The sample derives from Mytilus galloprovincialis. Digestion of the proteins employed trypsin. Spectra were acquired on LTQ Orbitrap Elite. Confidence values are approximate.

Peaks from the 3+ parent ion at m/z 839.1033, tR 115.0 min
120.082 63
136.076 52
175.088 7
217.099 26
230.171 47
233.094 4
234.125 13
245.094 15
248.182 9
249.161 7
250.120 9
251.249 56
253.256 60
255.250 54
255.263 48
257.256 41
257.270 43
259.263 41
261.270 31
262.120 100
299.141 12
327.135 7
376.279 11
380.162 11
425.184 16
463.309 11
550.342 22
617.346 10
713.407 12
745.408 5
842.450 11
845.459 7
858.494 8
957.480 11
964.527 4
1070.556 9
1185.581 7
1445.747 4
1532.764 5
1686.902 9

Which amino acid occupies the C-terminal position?
The residue is lysine (K).

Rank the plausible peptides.
FNYYLQSGK(+229.16)DIDEYSSK(+229.16) (99%)

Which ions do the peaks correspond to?
262.120 → b2
120.082 → imm F
136.076 → imm Y
230.171 → cleaved tag
550.342 → y3
425.184 → b3
245.094 → b2-NH3
234.125 → a2
299.141 → int. YY-CO
713.407 → y4
463.309 → y2
842.450 → y5
957.480 → y6
376.279 → y1
617.346 → int. SGK(+229.16)D
1070.556 → y7
1686.902 → y11
327.135 → int. YY
1185.581 → y8
964.527 → y13++
1445.747 → b10